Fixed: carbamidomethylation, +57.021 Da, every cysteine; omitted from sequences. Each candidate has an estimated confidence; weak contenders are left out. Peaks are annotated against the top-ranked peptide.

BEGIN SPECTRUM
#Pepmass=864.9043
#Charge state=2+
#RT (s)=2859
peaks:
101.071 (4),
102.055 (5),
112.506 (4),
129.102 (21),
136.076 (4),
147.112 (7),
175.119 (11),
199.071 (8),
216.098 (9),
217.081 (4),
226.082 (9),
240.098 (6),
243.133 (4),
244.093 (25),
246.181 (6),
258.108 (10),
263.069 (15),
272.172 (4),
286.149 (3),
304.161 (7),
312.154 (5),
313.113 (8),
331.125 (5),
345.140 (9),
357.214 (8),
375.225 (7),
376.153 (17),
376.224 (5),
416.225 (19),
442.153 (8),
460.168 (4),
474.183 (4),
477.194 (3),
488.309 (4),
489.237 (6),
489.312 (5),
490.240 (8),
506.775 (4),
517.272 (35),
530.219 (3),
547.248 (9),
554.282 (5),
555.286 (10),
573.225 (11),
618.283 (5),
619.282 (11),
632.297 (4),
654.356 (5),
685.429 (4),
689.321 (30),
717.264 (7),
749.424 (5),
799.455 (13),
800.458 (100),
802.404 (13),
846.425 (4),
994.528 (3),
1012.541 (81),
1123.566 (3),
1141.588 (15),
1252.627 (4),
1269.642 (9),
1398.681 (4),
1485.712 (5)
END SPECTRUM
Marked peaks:
| m/z | ion |
|---|---|
| 175.12 | y1 |
| 416.23 | y4 |
| 517.27 | y5 |
| 632.30 | y6 |
| 689.32 | y7 |
| 802.40 | y8 |
| 1012.54 | y10 |
| 506.78 | y10 2+ |
| 1141.59 | y11 |
| 1269.64 | y12 |
| 1398.68 | y13 |
| 1485.71 | y14 |
| 244.09 | b2 |
| 331.13 | b3 |
| 460.17 | b4 |
| 717.26 | b6 |
| 994.53 | y10-H2O |
| 1123.57 | y11-H2O |
| 226.08 | b2-H2O |
| 313.11 | b3-H2O |
| 442.15 | b4-H2O |
| 216.10 | a2 |
| 199.07 | int ES-H2O |
| 217.08 | int ES |
| 240.10 | int EQ-H2O |
| 258.11 | int EQ |
| 345.14 | int SEQ |
| 474.18 | int ESEQ |
| 101.07 | immonium Q |
| 102.06 | immonium E |
Assignment: NESEQEPLLGDTPGSR
How sure: very strong
Modifications: none
Elemental formula: C70H113N21O30
Calculated monoisotopic mass: 1727.7962 Da
Mass error: -1.3 ppm
Share of listed intensity explained: 52%
Cleavages seen: 11 of 15
From protein: Major facilitator superfamily domain-containing protein 8 (MFSD8, Q8NHS3)
Location: 6-21
Taxon: Homo sapiens
Order taken from the database: N1-E2, P7-L8, P13-S15

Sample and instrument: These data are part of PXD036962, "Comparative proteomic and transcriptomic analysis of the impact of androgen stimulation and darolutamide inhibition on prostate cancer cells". Sample species: Homo sapiens. The sample: strain: VCaP; material: prostate cancer cell line. The proteins underwent trypsin digestion. Fragmentation by HCD; spectra measured on Q Exactive Plus.